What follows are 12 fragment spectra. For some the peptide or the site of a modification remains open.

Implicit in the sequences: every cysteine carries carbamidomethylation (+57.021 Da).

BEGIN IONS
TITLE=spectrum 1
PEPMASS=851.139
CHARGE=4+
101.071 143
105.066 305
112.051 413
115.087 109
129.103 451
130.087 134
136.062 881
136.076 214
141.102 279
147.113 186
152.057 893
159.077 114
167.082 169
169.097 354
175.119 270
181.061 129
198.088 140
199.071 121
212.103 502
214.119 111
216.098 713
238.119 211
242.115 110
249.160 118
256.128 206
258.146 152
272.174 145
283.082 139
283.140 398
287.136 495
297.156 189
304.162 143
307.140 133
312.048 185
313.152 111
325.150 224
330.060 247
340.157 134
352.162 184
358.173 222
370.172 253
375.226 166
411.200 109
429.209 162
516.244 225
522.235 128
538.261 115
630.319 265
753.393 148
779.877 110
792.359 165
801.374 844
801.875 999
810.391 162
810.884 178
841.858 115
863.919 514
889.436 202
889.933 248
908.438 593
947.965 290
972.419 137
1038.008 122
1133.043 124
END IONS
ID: no peptide assigned

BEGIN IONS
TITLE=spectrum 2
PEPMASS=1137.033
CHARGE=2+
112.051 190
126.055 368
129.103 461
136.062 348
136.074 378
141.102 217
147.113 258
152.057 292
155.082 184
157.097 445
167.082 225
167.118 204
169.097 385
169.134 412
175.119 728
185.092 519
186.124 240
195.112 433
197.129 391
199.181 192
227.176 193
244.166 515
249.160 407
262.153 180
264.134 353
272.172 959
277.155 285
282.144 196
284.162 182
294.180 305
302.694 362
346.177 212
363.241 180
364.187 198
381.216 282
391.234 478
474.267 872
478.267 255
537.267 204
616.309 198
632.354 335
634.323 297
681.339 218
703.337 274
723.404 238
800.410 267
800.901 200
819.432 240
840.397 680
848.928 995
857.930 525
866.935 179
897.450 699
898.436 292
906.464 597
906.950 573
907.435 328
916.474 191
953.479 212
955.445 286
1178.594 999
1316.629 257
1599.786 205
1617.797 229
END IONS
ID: IYSPPPVSSS(+79.97)PQLHNDTTPR
Confidence in the match: moderate
Could also be: IYSPPPVS(+79.97)SSPQLHNDTTPR (very low); IYSPPPVSS(+79.97)SPQLHNDTTPR (very low)
Positional isomers that this scan does not fully resolve.
Annotated peaks (first sequence): 136.074 -> imm. Y, 175.119 -> y1, 249.160 -> a2, 264.134 -> internal SPP-H2O, 272.172 -> y2, 277.155 -> b2, 282.144 -> internal SPP, 284.162 -> internal PVS, 294.180 -> internal PPV, 346.177 -> b3-H2O, 364.187 -> b3, 381.216 -> internal PPVS, 391.234 -> internal PPPV, 474.267 -> y4, 478.267 -> internal PPPVS, 703.337 -> y6, 840.397 -> y7, 857.930 -> y16-H3PO4++, 906.464 -> y17-H3PO4++, 906.950 -> y17-H3PO4++ isotope, 953.479 -> y8, 955.445 -> y17++, 1178.594 -> y10, 1617.797 -> y15-H3PO4

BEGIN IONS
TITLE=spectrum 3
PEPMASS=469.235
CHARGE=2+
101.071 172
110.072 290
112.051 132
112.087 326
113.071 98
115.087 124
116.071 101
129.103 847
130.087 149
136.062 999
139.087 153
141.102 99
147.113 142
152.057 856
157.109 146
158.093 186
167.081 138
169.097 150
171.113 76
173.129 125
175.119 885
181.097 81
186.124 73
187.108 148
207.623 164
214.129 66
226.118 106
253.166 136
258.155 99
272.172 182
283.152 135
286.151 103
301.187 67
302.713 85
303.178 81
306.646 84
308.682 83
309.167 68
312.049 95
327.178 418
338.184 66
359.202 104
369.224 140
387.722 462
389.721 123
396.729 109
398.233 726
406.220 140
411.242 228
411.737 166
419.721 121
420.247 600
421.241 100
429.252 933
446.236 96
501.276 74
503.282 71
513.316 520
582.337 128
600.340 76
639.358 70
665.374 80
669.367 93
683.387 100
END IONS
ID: RTS(+79.97)PLQR
Confidence in the match: very high
Could also be: nothing close
Annotated peaks: 101.071 -> imm. Q, 112.087 -> imm. R-NH3, 157.109 -> y1-H2O, 158.093 -> y1-NH3, 175.119 -> y1, 258.155 -> b2, 286.151 -> y2-NH3, 303.178 -> y2, 327.178 -> b3-H3PO4, 420.247 -> parent-H3PO4++, 513.316 -> y4, 582.337 -> y5-H3PO4, 665.374 -> b6-H3PO4, 683.387 -> y6-H3PO4

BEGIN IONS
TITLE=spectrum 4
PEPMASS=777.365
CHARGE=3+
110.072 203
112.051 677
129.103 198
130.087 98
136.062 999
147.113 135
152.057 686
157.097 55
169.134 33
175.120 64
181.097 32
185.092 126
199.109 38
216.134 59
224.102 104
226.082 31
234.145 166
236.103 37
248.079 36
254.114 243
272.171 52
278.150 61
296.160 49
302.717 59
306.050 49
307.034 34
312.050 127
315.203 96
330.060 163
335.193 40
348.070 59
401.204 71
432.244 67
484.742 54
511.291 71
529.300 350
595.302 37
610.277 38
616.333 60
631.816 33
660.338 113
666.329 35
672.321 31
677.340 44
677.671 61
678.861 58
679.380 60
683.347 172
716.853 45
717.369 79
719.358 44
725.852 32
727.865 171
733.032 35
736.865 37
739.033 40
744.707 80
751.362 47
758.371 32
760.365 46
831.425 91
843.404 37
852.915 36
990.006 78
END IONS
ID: SPS(+79.97)PVRSPVSSSGGHNTSPPTSK
Confidence in the match: high
Could also be: S(+79.97)PSPVRSPVSSSGGHNTSPPTSK (very low); SPSPVRS(+79.97)PVSSSGGHNTSPPTSK (very low)
Positional isomers that this scan does not fully resolve.
Annotated peaks (first sequence): 110.072 -> imm. H, 129.103 -> y1-H2O, 130.087 -> y1-NH3, 147.113 -> y1, 157.097 -> a2, 185.092 -> b2, 216.134 -> y2-H2O, 234.145 -> y2, 254.114 -> b3-H3PO4, 278.150 -> internal PPT-H2O, 296.160 -> internal PPT, 335.193 -> y3, 432.244 -> y4, 484.742 -> y9++, 511.291 -> y5-H2O, 529.300 -> y5, 616.333 -> y6, 660.338 -> y20+++, 672.321 -> y14++, 717.369 -> y7, 744.707 -> parent-H3PO4+++, 758.371 -> b16-H3PO4++, 831.425 -> y8, 990.006 -> y20++

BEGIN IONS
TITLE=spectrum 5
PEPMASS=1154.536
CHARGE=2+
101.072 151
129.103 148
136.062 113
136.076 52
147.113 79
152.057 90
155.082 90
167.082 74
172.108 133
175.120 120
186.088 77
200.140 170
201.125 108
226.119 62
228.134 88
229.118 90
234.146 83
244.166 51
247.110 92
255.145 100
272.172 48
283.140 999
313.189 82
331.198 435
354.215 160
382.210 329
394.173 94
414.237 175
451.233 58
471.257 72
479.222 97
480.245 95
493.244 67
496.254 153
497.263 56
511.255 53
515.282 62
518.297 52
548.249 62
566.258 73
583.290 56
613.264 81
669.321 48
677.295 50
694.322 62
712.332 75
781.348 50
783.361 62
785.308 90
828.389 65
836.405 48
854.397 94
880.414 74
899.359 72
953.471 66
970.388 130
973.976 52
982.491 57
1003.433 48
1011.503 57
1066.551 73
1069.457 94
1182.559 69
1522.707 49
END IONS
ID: VEPGQVNSESVIVANGDTT(+79.97)PSK
Confidence in the match: high
Could also be: nothing close
Annotated peaks: 101.072 -> imm. Q, 129.103 -> y1-H2O, 147.113 -> y1, 201.125 -> a2, 229.118 -> b2, 234.146 -> y2, 283.140 -> internal PGQ, 313.189 -> y3-H2O, 331.198 -> y3, 382.210 -> internal PGQV, 414.237 -> y4-H3PO4, 493.244 -> b5-H2O, 496.254 -> internal PGQVN, 497.263 -> internal PGQVN isotope, 511.255 -> b5, 515.282 -> y5-H3PO4, 583.290 -> internal PGQVNS, 613.264 -> y5, 785.308 -> y7, 899.359 -> y8, 970.388 -> y9, 1069.457 -> y10, 1182.559 -> y11

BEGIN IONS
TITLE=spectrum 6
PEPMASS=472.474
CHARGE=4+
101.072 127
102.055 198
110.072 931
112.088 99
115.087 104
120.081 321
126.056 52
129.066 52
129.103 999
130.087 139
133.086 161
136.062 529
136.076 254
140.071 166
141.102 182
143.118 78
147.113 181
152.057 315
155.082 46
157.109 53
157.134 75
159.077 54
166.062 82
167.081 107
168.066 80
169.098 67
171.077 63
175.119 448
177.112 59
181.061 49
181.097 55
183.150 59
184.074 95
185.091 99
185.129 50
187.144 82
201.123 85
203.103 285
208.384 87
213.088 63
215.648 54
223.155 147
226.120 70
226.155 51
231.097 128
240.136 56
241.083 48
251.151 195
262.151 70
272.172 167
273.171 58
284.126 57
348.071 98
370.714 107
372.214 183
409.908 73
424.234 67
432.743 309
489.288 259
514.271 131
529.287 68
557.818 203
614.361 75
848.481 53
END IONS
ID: TEESDIHIHS(+79.97)IDRVR
Confidence in the match: very high
Could also be: nothing close
Annotated peaks: 102.055 -> imm. E, 110.072 -> imm. H, 112.088 -> imm. R-NH3, 157.109 -> y1-H2O, 175.119 -> y1, 203.103 -> a2, 213.088 -> b2-H2O, 215.648 -> y3++, 231.097 -> b2, 273.171 -> y4++, 432.743 -> y7-H3PO4++, 489.288 -> y8-H3PO4++, 529.287 -> y8-H2O++, 557.818 -> y9-H3PO4++, 614.361 -> y10-H3PO4++

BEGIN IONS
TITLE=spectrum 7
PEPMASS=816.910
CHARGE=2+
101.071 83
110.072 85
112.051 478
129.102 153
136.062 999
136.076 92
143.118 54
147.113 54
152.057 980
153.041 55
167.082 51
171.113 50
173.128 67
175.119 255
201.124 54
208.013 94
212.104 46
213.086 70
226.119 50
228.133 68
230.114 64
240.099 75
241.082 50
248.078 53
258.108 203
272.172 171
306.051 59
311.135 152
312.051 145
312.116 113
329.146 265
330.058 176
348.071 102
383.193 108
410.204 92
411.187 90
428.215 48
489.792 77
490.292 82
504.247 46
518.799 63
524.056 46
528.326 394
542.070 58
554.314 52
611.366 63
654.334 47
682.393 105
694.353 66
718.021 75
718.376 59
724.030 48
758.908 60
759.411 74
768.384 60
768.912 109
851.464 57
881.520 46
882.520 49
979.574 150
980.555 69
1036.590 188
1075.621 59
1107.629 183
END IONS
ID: QEAVAGPSLAT(+79.97)PQKR
Confidence in the match: very high
Could also be: nothing close
Annotated peaks: 101.071 -> a1, 175.119 -> y1, 226.119 -> internal AGP, 228.133 -> internal VAG, 230.114 -> a2, 240.099 -> b2-H2O, 241.082 -> b2-NH3, 258.108 -> b2, 311.135 -> b3-H2O, 312.116 -> b3-NH3, 329.146 -> b3, 410.204 -> b4-H2O, 411.187 -> b4-NH3, 428.215 -> b4, 490.292 -> y9-H3PO4++, 518.799 -> y10-H3PO4++, 528.326 -> y4, 554.314 -> y11-H3PO4++, 611.366 -> y5-H3PO4, 882.520 -> y8-H3PO4, 979.574 -> y9-H3PO4, 1036.590 -> y10-H3PO4, 1107.629 -> y11-H3PO4

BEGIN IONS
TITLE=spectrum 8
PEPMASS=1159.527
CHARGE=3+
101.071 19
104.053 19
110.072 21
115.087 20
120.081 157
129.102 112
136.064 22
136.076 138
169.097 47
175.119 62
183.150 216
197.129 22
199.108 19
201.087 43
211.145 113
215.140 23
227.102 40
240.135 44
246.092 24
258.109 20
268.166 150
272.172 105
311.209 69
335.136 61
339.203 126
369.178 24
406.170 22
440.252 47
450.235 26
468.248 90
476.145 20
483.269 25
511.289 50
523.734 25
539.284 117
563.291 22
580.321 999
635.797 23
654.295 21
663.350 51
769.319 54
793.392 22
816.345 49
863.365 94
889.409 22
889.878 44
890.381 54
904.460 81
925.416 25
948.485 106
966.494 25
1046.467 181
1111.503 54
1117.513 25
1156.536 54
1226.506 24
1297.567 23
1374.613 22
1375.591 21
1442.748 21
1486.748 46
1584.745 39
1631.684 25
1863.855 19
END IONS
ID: unknown

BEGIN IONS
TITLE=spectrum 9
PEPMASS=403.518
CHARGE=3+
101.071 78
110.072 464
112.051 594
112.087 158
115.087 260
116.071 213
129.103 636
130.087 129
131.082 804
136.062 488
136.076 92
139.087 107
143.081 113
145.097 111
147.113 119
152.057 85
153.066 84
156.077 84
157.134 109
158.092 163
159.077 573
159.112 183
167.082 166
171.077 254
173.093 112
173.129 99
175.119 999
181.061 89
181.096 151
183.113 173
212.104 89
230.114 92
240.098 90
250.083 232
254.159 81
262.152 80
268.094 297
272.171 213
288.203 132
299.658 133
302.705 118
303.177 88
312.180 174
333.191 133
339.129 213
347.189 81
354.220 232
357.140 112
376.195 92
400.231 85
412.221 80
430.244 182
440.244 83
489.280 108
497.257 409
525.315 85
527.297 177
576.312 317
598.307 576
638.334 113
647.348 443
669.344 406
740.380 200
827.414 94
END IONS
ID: IS(+79.97)TSAATGQHR
Confidence in the match: high
Could also be: nothing close
Annotated peaks: 101.071 -> imm. Q, 110.072 -> imm. H, 112.087 -> imm. R-NH3, 158.092 -> y1-NH3, 175.119 -> y1, 183.113 -> b2-H3PO4, 212.104 -> internal SAA-H2O, 230.114 -> internal SAA, 299.658 -> y5++, 312.180 -> y2, 440.244 -> y3, 497.257 -> y4, 598.307 -> y5, 669.344 -> y6, 740.380 -> y7, 827.414 -> y8

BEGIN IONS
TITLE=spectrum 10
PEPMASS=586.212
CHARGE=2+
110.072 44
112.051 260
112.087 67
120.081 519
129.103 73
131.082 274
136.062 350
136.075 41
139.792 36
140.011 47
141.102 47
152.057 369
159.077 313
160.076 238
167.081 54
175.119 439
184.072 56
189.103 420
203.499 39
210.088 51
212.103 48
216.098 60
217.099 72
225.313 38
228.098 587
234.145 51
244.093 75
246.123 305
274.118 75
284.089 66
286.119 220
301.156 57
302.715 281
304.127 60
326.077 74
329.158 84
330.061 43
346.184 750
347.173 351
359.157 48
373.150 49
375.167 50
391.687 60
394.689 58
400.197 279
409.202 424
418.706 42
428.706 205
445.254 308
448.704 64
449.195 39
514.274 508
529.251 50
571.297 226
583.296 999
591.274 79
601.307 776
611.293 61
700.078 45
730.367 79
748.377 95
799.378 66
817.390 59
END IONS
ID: TGS(+79.97)FSS(+79.97)VGNR
Confidence in the match: high
Could also be: TGS(+79.97)FS(+79.97)SVGNR (very low); T(+79.97)GSFSS(+79.97)VGNR (very low)
Positional isomers that this scan does not fully resolve.
Annotated peaks (first sequence): 112.087 -> imm. R-NH3, 120.081 -> imm. F, 131.082 -> a2, 159.077 -> b2, 175.119 -> y1, 228.098 -> b3-H3PO4, 301.156 -> y6-H3PO4++, 326.077 -> b3, 329.158 -> y3-NH3, 346.184 -> y3, 375.167 -> b4-H3PO4, 445.254 -> y4, 514.274 -> y5-H3PO4, 601.307 -> y6-H3PO4, 748.377 -> y7-H3PO4

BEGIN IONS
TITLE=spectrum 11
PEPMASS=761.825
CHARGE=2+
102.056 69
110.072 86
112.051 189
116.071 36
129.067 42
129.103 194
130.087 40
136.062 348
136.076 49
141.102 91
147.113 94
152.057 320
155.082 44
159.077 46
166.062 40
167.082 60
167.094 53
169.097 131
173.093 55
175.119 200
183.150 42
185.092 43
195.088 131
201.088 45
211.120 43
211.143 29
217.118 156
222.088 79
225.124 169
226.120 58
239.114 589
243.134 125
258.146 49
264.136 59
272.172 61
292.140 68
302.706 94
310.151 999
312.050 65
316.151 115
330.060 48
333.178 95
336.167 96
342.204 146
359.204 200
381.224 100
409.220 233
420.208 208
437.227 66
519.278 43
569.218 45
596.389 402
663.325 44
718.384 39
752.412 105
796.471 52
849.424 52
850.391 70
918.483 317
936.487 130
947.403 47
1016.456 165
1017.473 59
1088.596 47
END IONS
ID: not identified

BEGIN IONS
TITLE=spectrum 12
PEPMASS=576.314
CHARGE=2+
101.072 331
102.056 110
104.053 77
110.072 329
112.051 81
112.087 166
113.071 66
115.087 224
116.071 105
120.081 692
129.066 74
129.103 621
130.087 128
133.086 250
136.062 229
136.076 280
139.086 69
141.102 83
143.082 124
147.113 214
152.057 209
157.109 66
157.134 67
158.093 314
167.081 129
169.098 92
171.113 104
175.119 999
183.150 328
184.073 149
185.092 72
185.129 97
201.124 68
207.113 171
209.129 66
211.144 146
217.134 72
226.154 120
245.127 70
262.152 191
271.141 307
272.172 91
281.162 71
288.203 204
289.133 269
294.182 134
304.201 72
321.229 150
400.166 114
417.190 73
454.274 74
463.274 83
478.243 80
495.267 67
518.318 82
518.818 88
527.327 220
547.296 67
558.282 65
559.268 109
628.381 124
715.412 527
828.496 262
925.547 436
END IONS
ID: KPLSGTLS(+79.97)IR
Confidence in the match: low
Could also be: KPLSGT(+79.97)LSIR (very low); KPLS(+79.97)GTLSIR (very low)
Positional isomers that this scan does not fully resolve.
Annotated peaks (first sequence): 112.087 -> imm. R-NH3, 157.109 -> y1-H2O, 158.093 -> y1-NH3, 175.119 -> y1, 209.129 -> b2-NH3, 226.154 -> b2, 288.203 -> y2, 321.229 -> b3-H2O, 463.274 -> y9-H3PO4++, 527.327 -> parent-H3PO4++, 628.381 -> y6-H3PO4, 715.412 -> y7-H3PO4, 828.496 -> y8-H3PO4, 925.547 -> y9-H3PO4

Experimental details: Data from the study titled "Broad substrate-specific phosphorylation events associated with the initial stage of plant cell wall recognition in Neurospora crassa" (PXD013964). Source organism: Neurospora crassa. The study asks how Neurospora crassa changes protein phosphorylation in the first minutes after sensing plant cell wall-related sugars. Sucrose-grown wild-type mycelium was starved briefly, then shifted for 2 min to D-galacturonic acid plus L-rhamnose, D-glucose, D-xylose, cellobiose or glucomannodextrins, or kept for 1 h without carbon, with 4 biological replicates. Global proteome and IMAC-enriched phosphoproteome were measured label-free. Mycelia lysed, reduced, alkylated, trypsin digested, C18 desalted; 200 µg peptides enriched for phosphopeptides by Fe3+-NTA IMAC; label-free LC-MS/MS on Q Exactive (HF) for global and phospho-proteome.